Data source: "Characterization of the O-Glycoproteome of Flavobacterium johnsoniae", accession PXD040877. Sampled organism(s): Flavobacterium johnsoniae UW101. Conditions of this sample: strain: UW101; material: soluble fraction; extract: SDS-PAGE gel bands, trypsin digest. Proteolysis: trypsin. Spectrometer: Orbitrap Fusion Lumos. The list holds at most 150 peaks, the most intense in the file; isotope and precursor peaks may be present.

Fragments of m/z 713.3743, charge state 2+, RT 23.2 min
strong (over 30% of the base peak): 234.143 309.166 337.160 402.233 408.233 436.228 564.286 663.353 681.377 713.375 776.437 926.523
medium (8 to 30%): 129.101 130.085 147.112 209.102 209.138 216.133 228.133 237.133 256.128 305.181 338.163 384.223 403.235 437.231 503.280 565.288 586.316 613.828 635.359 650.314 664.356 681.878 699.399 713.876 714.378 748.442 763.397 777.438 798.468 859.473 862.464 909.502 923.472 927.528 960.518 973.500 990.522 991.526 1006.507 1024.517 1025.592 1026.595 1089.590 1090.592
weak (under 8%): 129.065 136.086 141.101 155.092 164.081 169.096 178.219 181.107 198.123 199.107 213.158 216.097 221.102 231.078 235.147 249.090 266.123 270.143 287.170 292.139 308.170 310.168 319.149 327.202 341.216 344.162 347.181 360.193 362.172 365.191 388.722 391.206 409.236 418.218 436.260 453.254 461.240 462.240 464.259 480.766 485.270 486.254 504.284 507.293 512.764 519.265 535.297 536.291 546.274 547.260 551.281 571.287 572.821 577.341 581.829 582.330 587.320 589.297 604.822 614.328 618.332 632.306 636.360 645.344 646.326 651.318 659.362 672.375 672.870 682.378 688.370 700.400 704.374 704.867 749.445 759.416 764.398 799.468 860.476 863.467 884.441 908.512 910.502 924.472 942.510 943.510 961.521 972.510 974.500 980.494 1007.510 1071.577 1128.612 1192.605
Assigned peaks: 147.112 -> y1 +K; 234.143 -> y2 +S; 305.181 -> y3 +A; 402.233 -> y4 +P; 503.280 -> y5 +T; 650.314 -> y6 +M(ox); 763.397 -> y7 +I; 862.464 -> y8 +V; 990.522 -> y9 +Q; 1089.590 -> y10 +V; 613.828 -> y11^2+ +H; 129.065 -> b2 +AG; 337.160 -> b4 +AH; 436.228 -> b5 +V; 564.286 -> b6 +Q; 663.353 -> b7 +V; 776.437 -> b8 +I; 388.722 -> b8^2+; 923.472 -> b9 +M(ox); 462.240 -> b9^2+; 1024.517 -> b10 +T; 512.764 -> b10^2+; 1192.605 -> b12 +PA; 129.101 -> y1-18; 130.085 -> y1-17; 216.133 -> y2-18; 287.170 -> y3-18; 384.223 -> y4-18; 485.270 -> y5-18; 486.254 -> y5-17; 586.316 -> y6-64; 632.306 -> y6-18; 699.399 -> y7-64; 798.468 -> y8-64; 926.523 -> y9-64; 972.510 -> y9-18; 973.500 -> y9-17; 1025.592 -> y10-64; 1071.577 -> y10-18; 536.291 -> y10-18^2+; 581.829 -> y11-64^2+; 604.822 -> y11-18^2+; 319.149 -> b4-18; 418.218 -> b5-18; 546.274 -> b6-18; 547.260 -> b6-17; 645.344 -> b7-18; 646.326 -> b7-17; 759.416 -> b8-17; 859.473 -> b9-64; 960.518 -> b10-64; 1006.507 -> b10-18; 1128.612 -> b12-64; 309.166 -> a4; 408.233 -> a5; 635.359 -> a7; 748.442 -> a8; 681.377 -> parent-64^2+; 704.374 -> parent-18^2+; 704.867 -> parent-17^2+; 713.375 -> parent^2+; 141.101 -> internal PA-28; 169.096 -> internal PA; 181.107 -> internal AH-28; 199.107 -> internal TP; 209.102 -> internal AH; 209.138 -> internal HV-28; 213.158 -> internal VI; 228.133 -> internal VQ; 231.078 -> internal M(ox)T-18; 237.133 -> internal HV; 249.090 -> internal M(ox)T; 256.128 -> internal PAS; 266.123 -> internal GAH; 270.143 -> internal TPA; 308.170 -> internal AHV; 327.202 -> internal VQV; 341.216 -> internal QVI; 344.162 -> internal IM(ox)T-18; 360.193 -> internal VIM(ox); 362.172 -> internal IM(ox)T; 365.191 -> internal HVQ; 461.240 -> internal VIM(ox)T; 464.259 -> internal HVQV; 235.147 -> y2 13C; 310.168 -> a4 13C; 338.163 -> b4 13C; 403.235 -> y4 13C; 409.236 -> a5 13C; 437.231 -> b5 13C; 504.284 -> y5 13C; 565.288 -> b6 13C; 582.330 -> y11-64^2+ 13C; 587.320 -> y6-64 13C; 614.328 -> y11^2+ 13C; 636.360 -> a7 13C; 651.318 -> y6 13C; 664.356 -> b7 13C; 681.878 -> parent-64^2+ 13C; 682.378 -> parent-64^2+ 13C2; 700.400 -> y7-64 13C; 713.876 -> parent^2+ 13C; 714.378 -> parent^2+ 13C2; 749.445 -> a8 13C; 764.398 -> y7 13C; 777.438 -> b8 13C; 799.468 -> y8-64 13C; 860.476 -> b9-64 13C; 863.467 -> y8 13C; 924.472 -> b9 13C; 927.528 -> y9-64 13C; 961.521 -> b10-64 13C; 974.500 -> y9-17 13C; 991.526 -> y9 13C; 1007.510 -> b10-18 13C; 1026.595 -> y10-64 13C; 1090.592 -> y10 13C
Ranking:
* AGAHVQVIM(ox)TPASK: very high, 99%
Modified residues: oxidation on M9 | Calculated monoisotopic mass: 1424.7446 Da | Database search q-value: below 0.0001 | Source protein: Coenzyme A biosynthesis bifunctional protein CoaBC (coaBC, A5FE94) | Position in protein: 32-45